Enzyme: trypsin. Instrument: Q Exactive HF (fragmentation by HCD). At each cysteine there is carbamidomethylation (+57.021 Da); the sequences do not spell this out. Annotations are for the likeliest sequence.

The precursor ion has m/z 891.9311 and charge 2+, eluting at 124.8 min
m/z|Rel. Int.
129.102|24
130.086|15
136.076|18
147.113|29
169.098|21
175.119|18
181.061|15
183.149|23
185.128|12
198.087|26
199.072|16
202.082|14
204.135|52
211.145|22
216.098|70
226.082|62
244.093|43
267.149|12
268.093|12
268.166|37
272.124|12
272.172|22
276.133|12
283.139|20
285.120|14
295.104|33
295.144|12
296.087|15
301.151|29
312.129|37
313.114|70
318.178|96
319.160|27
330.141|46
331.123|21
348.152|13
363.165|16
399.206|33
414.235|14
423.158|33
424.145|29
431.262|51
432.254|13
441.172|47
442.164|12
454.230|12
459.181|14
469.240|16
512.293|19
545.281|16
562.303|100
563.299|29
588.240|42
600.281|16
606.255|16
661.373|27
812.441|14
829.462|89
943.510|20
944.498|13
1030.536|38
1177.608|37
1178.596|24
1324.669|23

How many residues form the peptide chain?
Residues: 16.

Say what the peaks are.
129.102 is y1-18; 130.086 is y1-17; 147.113 is y1; 169.098 is int(PA); 202.082 is int(NS); 204.135 is y2; 216.098 is a2; 226.082 is b2-18; 244.093 is b2; 267.149 is int(FF-28); 268.166 is int(PAV); 276.133 is int(QF); 283.139 is int(NPA); 295.144 is int(FF); 301.151 is y3-17; 312.129 is int(NSQ-18); 313.114 is b3-18; 318.178 is y3; 330.141 is int(NSQ); 331.123 is b3; 363.165 is int(SQF); 399.206 is int(PAVM); 414.235 is y4-17; 431.262 is y4; 441.172 is b4-18; 459.181 is b4; 512.293 is int(PAVMI); 545.281 is y5-17; 562.303 is y5; 588.240 is b5-18; 606.255 is b5; 661.373 is y6; 812.441 is y8-17; 829.462 is y8; 943.510 is y9; 1030.536 is y10; 1177.608 is y11; 1324.669 is y12

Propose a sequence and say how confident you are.
ENSQFFSNPAVMINGK
Certainty: 0.99

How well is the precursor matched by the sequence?
Referenced to the computed m/z of 891.9276, the error is +3.9 ppm.

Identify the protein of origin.
CUB_2 domain-containing protein (B0024.4, Q17420, Caenorhabditis elegans), residues 189 to 204.

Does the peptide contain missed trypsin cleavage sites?
No, none.